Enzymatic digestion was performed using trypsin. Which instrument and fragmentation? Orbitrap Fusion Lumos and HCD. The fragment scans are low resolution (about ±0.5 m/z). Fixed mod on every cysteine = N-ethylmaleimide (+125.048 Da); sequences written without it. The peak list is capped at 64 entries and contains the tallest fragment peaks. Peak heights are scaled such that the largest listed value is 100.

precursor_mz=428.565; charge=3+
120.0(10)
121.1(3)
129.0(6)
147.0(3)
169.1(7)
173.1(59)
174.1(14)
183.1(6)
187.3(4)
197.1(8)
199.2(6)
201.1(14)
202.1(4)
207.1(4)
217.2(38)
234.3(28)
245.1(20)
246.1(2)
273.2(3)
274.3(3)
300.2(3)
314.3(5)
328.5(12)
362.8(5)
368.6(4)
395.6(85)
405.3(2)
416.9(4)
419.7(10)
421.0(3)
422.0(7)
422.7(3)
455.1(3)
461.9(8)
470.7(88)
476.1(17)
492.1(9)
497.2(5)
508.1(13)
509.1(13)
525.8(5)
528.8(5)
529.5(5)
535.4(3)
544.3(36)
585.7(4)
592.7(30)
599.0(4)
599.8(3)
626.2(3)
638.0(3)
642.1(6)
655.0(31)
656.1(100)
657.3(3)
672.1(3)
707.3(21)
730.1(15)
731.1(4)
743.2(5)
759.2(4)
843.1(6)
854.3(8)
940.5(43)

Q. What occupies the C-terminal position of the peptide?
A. Lysine, written K.

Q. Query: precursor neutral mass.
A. 1282.673 Da, i.e. (m/z − 1.00728) × 3.

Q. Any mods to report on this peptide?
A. No modification to report.

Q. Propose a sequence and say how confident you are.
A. VPFPLMHIDSK
Certainty: confident

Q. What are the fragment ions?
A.
immonium F	120.0
y1+	147.0
a2+	169.1
b2+	197.1
y2+	234.3
y5++	300.2
y10+++	395.6
y8++	470.7
b9++	525.8
y9++	544.3
y10++	592.7
y8+	940.5

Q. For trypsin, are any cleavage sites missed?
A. No.

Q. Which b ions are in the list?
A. b2 and b9.

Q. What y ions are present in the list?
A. y1, y2, y5, y8, y9 and y10.